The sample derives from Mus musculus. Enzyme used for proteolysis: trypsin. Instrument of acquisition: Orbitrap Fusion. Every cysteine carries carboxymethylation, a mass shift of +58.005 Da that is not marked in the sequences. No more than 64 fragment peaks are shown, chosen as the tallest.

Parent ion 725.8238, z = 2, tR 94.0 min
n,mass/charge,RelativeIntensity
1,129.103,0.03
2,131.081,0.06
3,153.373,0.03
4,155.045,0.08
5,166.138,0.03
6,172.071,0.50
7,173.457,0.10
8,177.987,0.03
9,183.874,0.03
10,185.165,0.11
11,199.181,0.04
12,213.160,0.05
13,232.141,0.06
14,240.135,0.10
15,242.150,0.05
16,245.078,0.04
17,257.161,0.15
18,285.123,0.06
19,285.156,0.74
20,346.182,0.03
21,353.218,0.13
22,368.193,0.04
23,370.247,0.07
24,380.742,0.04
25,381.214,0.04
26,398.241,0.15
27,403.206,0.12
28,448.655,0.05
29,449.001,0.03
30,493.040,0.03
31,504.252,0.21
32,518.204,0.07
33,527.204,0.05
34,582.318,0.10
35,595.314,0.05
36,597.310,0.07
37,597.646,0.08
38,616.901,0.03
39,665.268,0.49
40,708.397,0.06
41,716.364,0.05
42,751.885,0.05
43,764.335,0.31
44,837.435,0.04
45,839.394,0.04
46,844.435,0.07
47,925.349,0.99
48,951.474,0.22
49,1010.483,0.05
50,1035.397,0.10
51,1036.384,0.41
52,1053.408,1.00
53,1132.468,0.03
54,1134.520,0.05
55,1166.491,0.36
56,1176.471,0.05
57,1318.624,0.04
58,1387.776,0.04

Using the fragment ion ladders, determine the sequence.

Given a precursor m/z of 725.8238 and a charge of 2+, the neutral mass equals 1449.633 Da.

Stepping through the y ions from the C-terminus, beginning from water plus a proton (19.018):
y2 232.141: +213.123 = a gap that fits G + R, or N + V (order open)
y3 346.182: +114.041 = N
y4 403.206: +57.024 = G
y5 504.252: +101.046 = T
y6 665.268: +161.016 = C(+58.01)
y7 764.335: +99.067 = V
y8 925.349: +161.014 = C(+58.01)
y9 1053.408: +128.059 = Q
y10 1166.491: +113.083 = L/I
The whole peptide (MH+) lies 284.15 above the last y ion, matching a gap that fits Q + R (order open)

b ions read from the N-terminal end; the starting point is a proton (1.007):
b2 172.071: +171.064 = a gap that fits G + N (order open)
b3 285.156: +113.085 = L/I
b4 398.241: +113.085 = L/I

Combined: <gap 171.064>LLQCVCTGN<gap 213.123>. These steps give only the mass of each gap. Leu and Ile weigh the same, so both are written L.

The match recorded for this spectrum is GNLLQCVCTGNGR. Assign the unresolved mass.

- GN: calculated 171.064, observed 171.064
- GR: calculated 213.123, observed 213.123
Total: 1449.634 Da calculated, 1449.633 Da from the precursor.

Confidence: 0.99
Peaks accounted for:
- 1053.41: y9
- 925.35: y8
- 285.16: b3
- 172.07: b2
- 665.27: y6
- 1036.38: y9-NH3
- 1166.49: y10
- 764.34: y7
- 504.25: y5
- 257.16: a3
- 398.24: b4
- 403.21: y4
- 1035.40: y9-H2O
- 155.05: b2-NH3
- 370.25: a4
- 518.20: y9-H2O^2
- 232.14: y2
- 242.15: internal-LQ
- 527.20: y9^2
- 381.21: b4-NH3
- 346.18: y3